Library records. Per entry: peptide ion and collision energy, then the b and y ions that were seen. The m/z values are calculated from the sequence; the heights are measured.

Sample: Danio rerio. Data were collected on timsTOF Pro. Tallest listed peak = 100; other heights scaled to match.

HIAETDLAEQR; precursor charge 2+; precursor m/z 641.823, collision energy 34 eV
303.18	73 y2
322.19	18 b3
503.26	41 y4
616.34	51 y5
667.30	100 b6
832.42	78 y7
961.46	22 y8
1032.50	45 y9
1145.58	59 y10

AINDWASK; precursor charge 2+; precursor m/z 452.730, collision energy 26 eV
234.14	38 y2
305.18	100 y3
491.26	39 y4
606.29	39 y5
720.33	98 y6
833.42	37 y7

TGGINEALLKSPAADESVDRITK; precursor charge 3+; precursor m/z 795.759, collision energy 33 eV
248.16	23 y2
329.18	49 b4
361.24	31 y3
474.26	37 y8++
517.35	43 y4
531.77	12 y9++
572.27	23 b6
632.37	29 y5
643.30	38 b7
651.34	55 y12++
719.88	100 b15++
756.39	12 b8
815.44	14 y15++
827.92	68 b17++
869.47	46 b9
871.99	58 y16++
907.50	60 y17++
934.97	13 b19++
972.03	44 y18++
1029.05	35 y19++
1120.08	51 b22++

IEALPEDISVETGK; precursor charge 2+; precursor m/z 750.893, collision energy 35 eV
243.13	45 b2
305.18	36 y3
314.17	100 b3
427.26	17 b4
434.22	63 y4
524.31	50 b5
533.29	37 y5
620.33	60 y6
733.41	20 y7
768.38	12 b7
848.44	35 y8
881.46	44 b8
968.49	33 b9
977.48	45 y9
1074.53	52 y10
1258.65	11 y12

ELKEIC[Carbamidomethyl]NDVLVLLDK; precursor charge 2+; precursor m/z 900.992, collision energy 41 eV
371.23	17 b3
375.22	41 y3
488.31	100 y4
500.27	50 b4
587.38	78 y5
613.36	40 b5
700.46	38 y6
773.39	17 b6
799.53	16 y7
887.43	57 b7
914.56	57 y8
1002.46	72 b8
1028.60	38 y9
1101.52	86 b9
1188.63	48 y10
1301.71	38 y11
1426.76	36 b12

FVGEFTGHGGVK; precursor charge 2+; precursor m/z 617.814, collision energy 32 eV
247.14	29 b2
303.20	29 y3
304.17	32 b3
360.22	34 y4
433.21	6 b4
497.28	37 y5
554.30	76 y6
580.28	13 b5
655.35	66 y7
681.32	20 b6
738.35	18 b7
802.42	100 y8
875.40	12 b8
931.46	22 y9
932.43	14 b9
988.48	76 y10
989.45	20 b10
1087.55	7 y11

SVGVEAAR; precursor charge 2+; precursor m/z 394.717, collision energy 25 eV
244.13	7 b3
246.16	6 y2
317.19	10 y3
446.24	20 y4
545.30	9 y5
602.33	100 y6
614.31	2 b7
701.39	7 y7

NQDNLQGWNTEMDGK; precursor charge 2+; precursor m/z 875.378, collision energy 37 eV
243.11	62 b2
319.16	44 y3
358.14	53 b3
450.20	37 y4
472.18	59 b4
579.24	34 y5
585.26	100 b5
680.29	40 y6
713.32	59 b6
770.34	60 b7
794.33	53 y7
1037.44	19 y9
1070.46	57 b9
1165.49	13 y10
1635.71	13 y14

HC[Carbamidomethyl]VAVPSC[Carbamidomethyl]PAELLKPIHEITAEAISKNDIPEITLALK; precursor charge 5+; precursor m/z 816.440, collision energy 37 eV
260.20	27 y2
298.10	76 b2
331.23	43 y3
332.67	86 b6++
376.18	44 b7++
397.17	17 b3
442.78	85 y8++
444.32	45 y4
456.20	61 b8++
468.20	19 b4
504.72	61 b9++
540.24	41 b10++
545.37	32 y5
556.83	40 y10++
567.27	100 b5
613.85	45 y11++
658.45	10 y6
661.30	36 b12++
664.32	16 b6
677.90	17 y12++
721.42	39 y13++
751.36	53 b7
777.96	16 y14++
787.49	21 y7
813.48	23 y15++
878.00	34 y16++
884.55	28 y8
886.96	21 b16++
911.39	28 b8
913.52	24 y17++
955.49	60 b17++
964.04	15 y18++
997.63	36 y9
1020.01	10 b18++
1020.58	76 y19++
1076.56	31 b19++
1085.10	29 y20++
1112.66	18 y10
1153.63	7 y21++
1208.52	19 b11
1258.70	30 y23++

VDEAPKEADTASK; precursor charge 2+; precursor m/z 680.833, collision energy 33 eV
215.10	11 b2
234.14	57 y2
305.18	49 y3
344.15	100 b3
406.23	64 y4
415.18	29 b4
512.24	30 b5
521.26	19 y5
592.29	74 y6
640.33	8 b6
721.34	44 y7
769.37	17 b7
840.41	17 b8
849.43	35 y8
946.48	33 y9
955.44	10 b9
1017.52	11 y10
1056.48	17 b10
1127.52	9 b11
1146.56	21 y11
1214.55	18 b12

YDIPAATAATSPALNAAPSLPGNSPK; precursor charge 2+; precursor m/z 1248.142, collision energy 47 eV
244.17	42 y2
279.10	20 b2
331.20	13 y3
392.18	49 b3
489.23	21 b4
502.26	25 y5
560.27	14 b5
599.31	100 y6
631.31	37 b6
712.40	21 y7
732.36	16 b7
799.43	12 y8
803.39	14 b8
874.43	12 b9
896.48	13 y9
967.52	20 y10
975.48	16 b10
1038.56	19 y11
1062.51	25 b11
1152.60	22 y12
1433.77	20 y15
1520.81	13 y16

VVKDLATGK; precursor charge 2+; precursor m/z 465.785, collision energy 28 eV
199.14	6 b2
204.13	7 y2
305.18	33 y3
327.24	4 b3
376.22	35 y4
442.27	9 b4
489.30	27 y5
555.35	5 b5
604.33	100 y6
626.39	2 b6
727.43	6 b7
732.43	17 y7
784.46	5 b8
831.49	14 y8

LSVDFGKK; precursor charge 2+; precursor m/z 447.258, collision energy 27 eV
332.23	61 y3
415.22	70 b4
479.30	100 y4
594.32	53 y5
693.39	66 y6
780.43	78 y7

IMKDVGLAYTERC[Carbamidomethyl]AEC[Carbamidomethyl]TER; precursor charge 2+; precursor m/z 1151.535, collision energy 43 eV
304.16	67 y2
373.23	57 b3
405.21	17 y3
488.25	41 b4
565.24	100 y4
587.32	51 b5
644.34	85 b6
694.28	43 y5